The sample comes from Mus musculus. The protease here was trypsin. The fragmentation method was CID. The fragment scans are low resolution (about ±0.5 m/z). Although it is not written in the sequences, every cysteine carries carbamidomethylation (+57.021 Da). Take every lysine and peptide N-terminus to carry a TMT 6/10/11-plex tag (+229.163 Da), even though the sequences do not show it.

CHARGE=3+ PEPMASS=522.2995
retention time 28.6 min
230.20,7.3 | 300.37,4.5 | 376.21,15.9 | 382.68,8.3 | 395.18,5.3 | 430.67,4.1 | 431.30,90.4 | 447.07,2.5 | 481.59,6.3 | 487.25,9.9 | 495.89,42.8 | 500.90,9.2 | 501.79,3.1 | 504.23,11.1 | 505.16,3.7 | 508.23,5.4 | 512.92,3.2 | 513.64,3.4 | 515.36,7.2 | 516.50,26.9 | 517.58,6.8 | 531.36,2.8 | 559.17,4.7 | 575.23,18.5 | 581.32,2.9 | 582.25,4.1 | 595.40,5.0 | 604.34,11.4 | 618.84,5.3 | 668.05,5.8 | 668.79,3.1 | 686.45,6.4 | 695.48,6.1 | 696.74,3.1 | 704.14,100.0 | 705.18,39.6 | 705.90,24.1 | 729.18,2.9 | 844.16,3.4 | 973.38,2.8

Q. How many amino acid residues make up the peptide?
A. 9 residues.

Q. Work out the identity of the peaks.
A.
704.14 y4+
431.30 b5++
495.89 b6++
705.18 y4+ isotope
516.50 precursor-H2O+++
575.23 y3+
376.21 y1+
504.23 y2+
618.84 y8++
595.40 b8++
582.25 b3-NH3+
505.16 y2+ isotope
581.32 b3-H2O+
531.36 b7++
973.38 b6-NH3+

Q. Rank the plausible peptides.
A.
1. VNRFDEAQK: confident, 99%

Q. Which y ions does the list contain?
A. y1, y2, y3, y4 and y8.

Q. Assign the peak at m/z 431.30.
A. The ion b5++ gives the peak at m/z 431.30; it corresponds to the first 5 residues (VNRFD), charge 2+.